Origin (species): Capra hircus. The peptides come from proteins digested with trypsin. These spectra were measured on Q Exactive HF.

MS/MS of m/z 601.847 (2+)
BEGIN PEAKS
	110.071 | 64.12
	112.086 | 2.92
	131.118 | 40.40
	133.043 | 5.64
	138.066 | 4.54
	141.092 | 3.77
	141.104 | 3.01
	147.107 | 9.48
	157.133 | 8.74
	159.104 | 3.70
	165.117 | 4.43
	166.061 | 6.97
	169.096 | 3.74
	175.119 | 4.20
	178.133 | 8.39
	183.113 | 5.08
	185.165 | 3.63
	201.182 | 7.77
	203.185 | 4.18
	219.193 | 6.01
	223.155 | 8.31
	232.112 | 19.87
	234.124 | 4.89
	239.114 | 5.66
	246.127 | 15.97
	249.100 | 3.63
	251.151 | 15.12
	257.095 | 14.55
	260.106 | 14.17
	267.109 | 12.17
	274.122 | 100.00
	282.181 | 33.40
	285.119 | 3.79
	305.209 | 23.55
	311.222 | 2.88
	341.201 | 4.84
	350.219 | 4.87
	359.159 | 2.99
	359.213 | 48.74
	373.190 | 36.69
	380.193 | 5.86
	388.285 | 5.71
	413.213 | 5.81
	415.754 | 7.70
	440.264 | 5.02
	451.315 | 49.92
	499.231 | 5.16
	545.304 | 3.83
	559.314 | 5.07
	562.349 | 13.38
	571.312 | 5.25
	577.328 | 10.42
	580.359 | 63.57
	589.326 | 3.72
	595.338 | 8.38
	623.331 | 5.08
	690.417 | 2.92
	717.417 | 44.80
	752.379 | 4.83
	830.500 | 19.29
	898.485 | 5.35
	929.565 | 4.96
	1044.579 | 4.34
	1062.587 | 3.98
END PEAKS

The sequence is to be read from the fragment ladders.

Precursor (2+) at m/z 601.847: neutral mass 1201.679 Da.

y series read C-terminus first; origin at water plus a proton (19.018):
y1 451.315: +432.297 = K(+304.21)
y2 580.359: +129.044 = E
y3 717.417: +137.058 = H
y4 830.500: +113.083 = L/I
y5 929.565: +99.065 = V
Beyond the last y ion, up to the whole peptide (MH+): 273.12 = a gap consistent with C(+57.02) + L/I, or S + W

The b series goes from the N-terminus, and its starting value is a proton (1.007):
b2 274.122: +273.115 = a gap consistent with C(+57.02) + L/I, or S + W
b3 373.190: +99.068 = V
b5 623.331: +250.141 = a gap consistent with H + L/I
b6 752.379: +129.048 = E
Step from the last b ion to MH+ less water: 432.30 = K(+304.21)

Combined: <273.115>VLHEK[iTRAQ8plex]. These steps give only the mass of each gap. Leu and Ile weigh the same, so both are written L.

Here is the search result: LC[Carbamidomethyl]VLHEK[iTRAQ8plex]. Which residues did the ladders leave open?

273.115 = LC[Carbamidomethyl] (calculated 273.115)
Total: 1201.680 Da calculated, 1201.679 Da from the precursor.

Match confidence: 99%
Peak annotations: 110.071 is imm. H; 133.043 is imm. C(cam); 223.155 is int. LH-CO; 232.112 is int. C[Carbamidomethyl]V-CO; 239.114 is int. HE-CO; 246.127 is a2; 251.151 is int. LH; 260.106 is int. C[Carbamidomethyl]V; 267.109 is int. HE; 274.122 is b2; 305.209 is whole tag; 350.219 is int. VLH; 373.190 is b3; 380.193 is int. LHE; 415.754 is y4(2+); 451.315 is y1; 545.304 is y6(2+); 562.349 is y2-H2O; 580.359 is y2; 595.338 is a5; 623.331 is b5; 717.417 is y3; 752.379 is b6; 830.500 is y4; 929.565 is y5